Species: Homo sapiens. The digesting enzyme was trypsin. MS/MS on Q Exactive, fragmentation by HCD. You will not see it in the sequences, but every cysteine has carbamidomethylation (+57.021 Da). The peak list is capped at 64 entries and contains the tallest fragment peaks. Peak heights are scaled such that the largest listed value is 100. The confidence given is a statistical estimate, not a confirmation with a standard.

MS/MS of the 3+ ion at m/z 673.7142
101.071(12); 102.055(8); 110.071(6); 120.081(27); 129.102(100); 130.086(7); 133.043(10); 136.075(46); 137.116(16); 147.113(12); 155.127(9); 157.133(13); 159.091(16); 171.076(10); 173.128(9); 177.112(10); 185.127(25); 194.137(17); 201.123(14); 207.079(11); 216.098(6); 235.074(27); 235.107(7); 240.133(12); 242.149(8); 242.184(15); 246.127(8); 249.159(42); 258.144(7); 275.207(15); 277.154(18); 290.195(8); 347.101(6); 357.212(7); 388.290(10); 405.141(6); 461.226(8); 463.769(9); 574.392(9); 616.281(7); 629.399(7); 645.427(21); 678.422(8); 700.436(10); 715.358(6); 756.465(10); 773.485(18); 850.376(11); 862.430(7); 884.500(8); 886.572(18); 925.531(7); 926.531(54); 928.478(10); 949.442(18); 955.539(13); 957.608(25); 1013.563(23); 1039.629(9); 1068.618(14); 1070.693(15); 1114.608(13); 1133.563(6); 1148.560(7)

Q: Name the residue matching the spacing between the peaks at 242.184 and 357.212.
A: Subtraction gives 115.028, which matches the residue mass of aspartate (D) (115.027).

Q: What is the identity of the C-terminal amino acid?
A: Residue: lysine (K).

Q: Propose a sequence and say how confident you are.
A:
#1 LKDFGECVIALQASVIKK: 99%

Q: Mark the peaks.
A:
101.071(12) [immonium Q]; 102.055(8) [immonium E]; 110.071(6) [unassigned]; 120.081(27) [immonium F]; 129.102(100) [y1-H2O]; 130.086(7) [y1-NH3]; 133.043(10) [immonium C(cam)]; 136.075(46) [unassigned]; 137.116(16) [unassigned]; 147.113(12) [y1]; 155.127(9) [unassigned]; 157.133(13) [unassigned]; 159.091(16) [unassigned]; 171.076(10) [unassigned]; 173.128(9) [unassigned]; 177.112(10) [unassigned]; 185.127(25) [unassigned]; 194.137(17) [unassigned]; 201.123(14) [unassigned]; 207.079(11) [unassigned]; 216.098(6) [unassigned]; 235.074(27) [unassigned]; 235.107(7) [unassigned]; 240.133(12) [ASV-H2O internal]; 242.149(8) [unassigned]; 242.184(15) [b2]; 246.127(8) [unassigned]; 249.159(42) [unassigned]; 258.144(7) [ASV internal]; 275.207(15) [y2]; 277.154(18) [unassigned]; 290.195(8) [unassigned]; 347.101(6) [GEC internal]; 357.212(7) [b3]; 388.290(10) [y3]; 405.141(6) [unassigned]; 461.226(8) [unassigned]; 463.769(9) [unassigned]; 574.392(9) [y5]; 616.281(7) [unassigned]; 629.399(7) [unassigned]; 645.427(21) [y6]; 678.422(8) [unassigned]; 700.436(10) [unassigned]; 715.358(6) [unassigned]; 756.465(10) [y7-NH3]; 773.485(18) [y7]; 850.376(11) [b7]; 862.430(7) [unassigned]; 884.500(8) [unassigned]; 886.572(18) [y8]; 925.531(7) [unassigned]; 926.531(54) [unassigned]; 928.478(10) [unassigned]; 949.442(18) [b8]; 955.539(13) [unassigned]; 957.608(25) [y9]; 1013.563(23) [unassigned]; 1039.629(9) [unassigned]; 1068.618(14) [unassigned]; 1070.693(15) [y10]; 1114.608(13) [unassigned]; 1133.563(6) [b10]; 1148.560(7) [unassigned]

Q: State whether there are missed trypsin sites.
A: The enzyme failed to cut after K2 and K17, giving a count of 2.